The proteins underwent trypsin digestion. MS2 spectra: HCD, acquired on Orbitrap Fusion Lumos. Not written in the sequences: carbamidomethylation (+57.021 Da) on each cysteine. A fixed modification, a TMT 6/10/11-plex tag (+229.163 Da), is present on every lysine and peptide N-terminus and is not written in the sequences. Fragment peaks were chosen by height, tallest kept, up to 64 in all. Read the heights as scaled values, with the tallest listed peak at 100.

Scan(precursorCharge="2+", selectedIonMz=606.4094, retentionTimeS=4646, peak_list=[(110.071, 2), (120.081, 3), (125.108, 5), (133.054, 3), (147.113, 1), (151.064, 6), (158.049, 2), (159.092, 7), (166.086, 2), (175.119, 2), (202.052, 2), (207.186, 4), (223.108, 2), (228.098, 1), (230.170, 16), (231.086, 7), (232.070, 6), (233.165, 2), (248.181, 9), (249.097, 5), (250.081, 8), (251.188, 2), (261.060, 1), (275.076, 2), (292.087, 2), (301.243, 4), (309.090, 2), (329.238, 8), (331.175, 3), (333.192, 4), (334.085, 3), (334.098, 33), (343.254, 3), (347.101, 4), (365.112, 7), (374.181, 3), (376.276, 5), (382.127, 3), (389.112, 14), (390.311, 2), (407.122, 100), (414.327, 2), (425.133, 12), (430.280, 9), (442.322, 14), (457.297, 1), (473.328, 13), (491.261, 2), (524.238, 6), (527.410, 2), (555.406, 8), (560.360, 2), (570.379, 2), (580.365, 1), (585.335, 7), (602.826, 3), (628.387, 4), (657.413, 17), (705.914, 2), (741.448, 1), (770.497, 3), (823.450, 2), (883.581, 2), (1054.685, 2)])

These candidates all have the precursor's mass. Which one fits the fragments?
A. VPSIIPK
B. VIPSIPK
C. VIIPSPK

Which one? C, VIIPSPK.

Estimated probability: 98%
Assigned peaks: 376.276 -> y(1) | 473.328 -> y(2) | 560.360 -> y(3) | 657.413 -> y(4) | 770.497 -> y(5) | 883.581 -> y(6) | 329.238 -> b(1) | 442.322 -> b(2) | 555.406 -> b(3) | 301.243 -> a(1) | 414.327 -> a(2) | 527.410 -> a(3) | 230.170 -> tag ion